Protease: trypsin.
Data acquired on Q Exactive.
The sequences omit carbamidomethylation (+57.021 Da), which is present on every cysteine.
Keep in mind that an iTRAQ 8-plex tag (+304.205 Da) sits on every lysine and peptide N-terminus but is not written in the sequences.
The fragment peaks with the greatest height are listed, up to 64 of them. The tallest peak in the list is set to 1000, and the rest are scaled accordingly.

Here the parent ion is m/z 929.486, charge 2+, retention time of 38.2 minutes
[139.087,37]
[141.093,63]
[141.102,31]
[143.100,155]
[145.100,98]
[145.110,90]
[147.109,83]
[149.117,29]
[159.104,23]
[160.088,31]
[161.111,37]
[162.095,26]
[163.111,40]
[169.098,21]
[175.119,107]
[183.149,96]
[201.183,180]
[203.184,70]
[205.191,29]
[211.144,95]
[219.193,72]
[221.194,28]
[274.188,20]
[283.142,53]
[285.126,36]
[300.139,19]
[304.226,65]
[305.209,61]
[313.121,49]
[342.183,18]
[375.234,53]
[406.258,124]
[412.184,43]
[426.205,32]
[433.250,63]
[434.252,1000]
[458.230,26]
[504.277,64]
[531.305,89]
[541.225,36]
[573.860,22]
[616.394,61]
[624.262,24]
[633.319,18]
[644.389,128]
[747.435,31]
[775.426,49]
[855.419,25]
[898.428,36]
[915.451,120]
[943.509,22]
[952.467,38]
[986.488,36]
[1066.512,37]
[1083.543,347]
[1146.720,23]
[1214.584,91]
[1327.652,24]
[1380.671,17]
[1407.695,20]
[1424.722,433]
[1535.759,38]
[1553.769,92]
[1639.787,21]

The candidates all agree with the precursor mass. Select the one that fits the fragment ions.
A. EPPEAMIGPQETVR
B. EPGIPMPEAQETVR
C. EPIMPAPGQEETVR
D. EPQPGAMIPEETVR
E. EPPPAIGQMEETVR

C fits best. Looking at matched b and y ions, we get 8 for A, 8 for B, 17 for C, 9 for D and 9 for E.

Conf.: very strong, 99%
Peak identities: {"internal PA-CO": 141.102, "internal PA": 169.098, "y1": 175.119, "internal PI-CO": 183.149, "internal PI": 211.144, "y2": 274.188, "internal PGQ": 283.142, "internal MPA": 300.139, "intact tag": 305.209, "internal PIM": 342.183, "y3": 375.234, "a1": 406.258, "internal PGQE": 412.184, "b1": 434.252, "y8++": 458.230, "y4": 504.277, "b2": 531.305, "internal PGQEE": 541.225, "a3": 616.394, "y5": 633.319, "b3": 644.389, "a4": 747.435, "b4": 775.426, "y8-NH3": 898.428, "y8": 915.451, "b6": 943.509, "y9": 986.488, "y10-NH3": 1066.512, "y10": 1083.543, "y11": 1214.584, "y12": 1327.652, "y13-NH3": 1407.695, "y13": 1424.722}